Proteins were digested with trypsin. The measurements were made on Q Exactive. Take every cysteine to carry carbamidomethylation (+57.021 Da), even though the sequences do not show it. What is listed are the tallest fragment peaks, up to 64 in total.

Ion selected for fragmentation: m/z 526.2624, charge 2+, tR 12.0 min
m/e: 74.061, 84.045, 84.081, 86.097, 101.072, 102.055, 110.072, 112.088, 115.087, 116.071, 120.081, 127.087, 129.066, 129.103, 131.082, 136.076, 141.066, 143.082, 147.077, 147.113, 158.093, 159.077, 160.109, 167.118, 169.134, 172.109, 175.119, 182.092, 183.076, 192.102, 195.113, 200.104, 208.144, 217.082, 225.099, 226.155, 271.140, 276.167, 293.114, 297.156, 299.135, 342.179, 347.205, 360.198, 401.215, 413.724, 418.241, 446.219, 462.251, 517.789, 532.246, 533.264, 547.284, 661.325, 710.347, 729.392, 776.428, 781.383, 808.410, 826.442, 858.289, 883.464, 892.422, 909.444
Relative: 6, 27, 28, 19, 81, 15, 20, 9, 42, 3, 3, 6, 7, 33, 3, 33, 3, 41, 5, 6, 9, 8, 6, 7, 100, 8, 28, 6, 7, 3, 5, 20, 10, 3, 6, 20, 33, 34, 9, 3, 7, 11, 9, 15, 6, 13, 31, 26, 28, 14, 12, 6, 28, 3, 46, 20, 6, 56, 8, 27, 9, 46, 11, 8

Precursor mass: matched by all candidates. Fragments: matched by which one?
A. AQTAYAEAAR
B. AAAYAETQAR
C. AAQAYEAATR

C, sequence AAQAYEAATR.

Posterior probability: 99%
Annotation: 101.072 immonium Q | 781.383 y7 | 710.347 y6 | 115.087 a2 | 143.082 b2 | 276.167 y2 | 136.076 immonium Y | 271.140 b3 | 418.241 y4 | 175.119 y1 | 547.284 y5 | 84.045 immonium E-H2O | 446.219 y8-H2O++ | 102.055 immonium E | 342.179 b4 | 892.422 y8-NH3 | 347.205 y3 | 158.093 y1-NH3 | 112.088 immonium R-NH3 | 909.444 y8 | 401.215 y4-NH3 | 74.061 immonium T